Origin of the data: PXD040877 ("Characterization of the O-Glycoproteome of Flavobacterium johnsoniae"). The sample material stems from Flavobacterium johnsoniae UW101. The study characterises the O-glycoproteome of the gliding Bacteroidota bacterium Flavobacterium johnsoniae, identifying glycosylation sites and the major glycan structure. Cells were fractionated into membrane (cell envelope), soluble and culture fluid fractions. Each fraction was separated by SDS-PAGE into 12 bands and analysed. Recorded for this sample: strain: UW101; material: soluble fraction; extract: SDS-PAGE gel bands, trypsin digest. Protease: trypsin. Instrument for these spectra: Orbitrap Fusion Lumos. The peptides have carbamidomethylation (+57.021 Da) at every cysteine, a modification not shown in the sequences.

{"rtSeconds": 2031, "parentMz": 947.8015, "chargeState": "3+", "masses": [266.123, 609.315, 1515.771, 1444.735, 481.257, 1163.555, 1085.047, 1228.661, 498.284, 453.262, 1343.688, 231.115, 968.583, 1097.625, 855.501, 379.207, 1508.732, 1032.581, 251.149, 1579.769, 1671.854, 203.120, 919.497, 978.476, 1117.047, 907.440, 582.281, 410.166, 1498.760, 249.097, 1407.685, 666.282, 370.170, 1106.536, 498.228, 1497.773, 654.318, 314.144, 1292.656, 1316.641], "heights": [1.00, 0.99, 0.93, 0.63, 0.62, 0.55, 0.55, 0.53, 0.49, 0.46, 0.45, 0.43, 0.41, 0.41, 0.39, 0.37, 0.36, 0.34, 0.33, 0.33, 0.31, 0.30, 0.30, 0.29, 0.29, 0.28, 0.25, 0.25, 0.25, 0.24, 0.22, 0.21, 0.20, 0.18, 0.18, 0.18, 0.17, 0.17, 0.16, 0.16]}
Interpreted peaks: y7 (919.497) | y8 (1032.581) | y10 (1292.656) | y11 (1407.685) | y12 (1508.732) | y13 (1579.769) | y21++ (1117.047) | b2 (231.115) | b4 (481.257) | b5 (609.315) | b9 (907.440) | b10 (978.476) | b11 (1106.536) | b12 (1163.555) | b12++ (582.281) | y7-CH4SO (855.501) | y8-CH4SO (968.583) | y9-CH4SO (1097.625) | y10-CH4SO (1228.661) | y11-CH4SO (1343.688) | y12-CH4SO (1444.735) | y13-CH4SO (1515.771) | y15-CH4SO (1671.854) | y21-CH4SO++ (1085.047) | b14-NH3 (1316.641) | a2 (203.120) | a4 (453.262) | internal GGAQ (314.144) | internal QPSG (370.170) | internal IHQ (379.207) | internal PSGGAQ (498.228)
Candidates, best first:
* VMIHQPSGGAQGVATDMEINLREM(+15.99)LK, probability 99%
Elemental formula: C119H201N35O39S3
Explained intensity: 79%
Backbone bonds with an ion: 13 of 25
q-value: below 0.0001
Protein: ATP-dependent Clp protease proteolytic subunit (clpP, A5FJ87)
Residues: 151-176
Species: Flavobacterium johnsoniae
Neutral mass: 2840.383 Da
Order taken from the database: V1-M2, I3-H4, P6-G9, M17-E18, N20-K26